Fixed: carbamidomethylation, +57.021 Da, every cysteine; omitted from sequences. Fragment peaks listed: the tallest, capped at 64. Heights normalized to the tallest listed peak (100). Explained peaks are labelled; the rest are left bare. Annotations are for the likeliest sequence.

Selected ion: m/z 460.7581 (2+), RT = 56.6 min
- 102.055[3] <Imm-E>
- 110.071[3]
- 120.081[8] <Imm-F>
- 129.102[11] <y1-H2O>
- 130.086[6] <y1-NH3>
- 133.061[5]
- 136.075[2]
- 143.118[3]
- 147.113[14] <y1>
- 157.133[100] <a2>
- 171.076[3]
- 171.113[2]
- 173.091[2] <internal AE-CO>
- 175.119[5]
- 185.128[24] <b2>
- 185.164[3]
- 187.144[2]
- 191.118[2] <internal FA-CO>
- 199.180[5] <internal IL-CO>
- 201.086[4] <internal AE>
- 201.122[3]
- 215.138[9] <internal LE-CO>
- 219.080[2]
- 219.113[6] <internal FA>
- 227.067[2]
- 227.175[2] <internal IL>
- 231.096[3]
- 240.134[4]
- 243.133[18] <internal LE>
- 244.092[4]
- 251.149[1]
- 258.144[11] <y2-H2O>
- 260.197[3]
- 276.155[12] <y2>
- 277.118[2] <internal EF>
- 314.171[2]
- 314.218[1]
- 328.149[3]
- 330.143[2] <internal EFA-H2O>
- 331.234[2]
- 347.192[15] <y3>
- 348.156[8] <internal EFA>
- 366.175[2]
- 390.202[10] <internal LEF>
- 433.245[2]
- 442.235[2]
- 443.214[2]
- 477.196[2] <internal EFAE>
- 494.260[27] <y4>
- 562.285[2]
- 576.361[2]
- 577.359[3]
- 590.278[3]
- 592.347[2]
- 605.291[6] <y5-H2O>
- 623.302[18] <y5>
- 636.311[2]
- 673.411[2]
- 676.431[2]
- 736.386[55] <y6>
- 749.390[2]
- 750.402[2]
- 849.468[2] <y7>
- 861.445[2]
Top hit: AILEFAEK (99%)
Molecular formula: C43H69N9O13 | Precursor error: +0.2 ppm | Share of listed intensity explained: 82% | Backbone bonds with an ion: 7 of 7 | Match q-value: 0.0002 | Taxon: Homo sapiens | Measured neutral mass: 919.502 Da

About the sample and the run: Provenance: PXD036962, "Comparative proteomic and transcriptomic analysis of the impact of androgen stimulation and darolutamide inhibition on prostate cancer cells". Species sampled: Homo sapiens. Experimental condition: strain: VCaP; material: prostate cancer cell line. Enzymatic digestion was performed using trypsin. Acquired on Q Exactive Plus with HCD.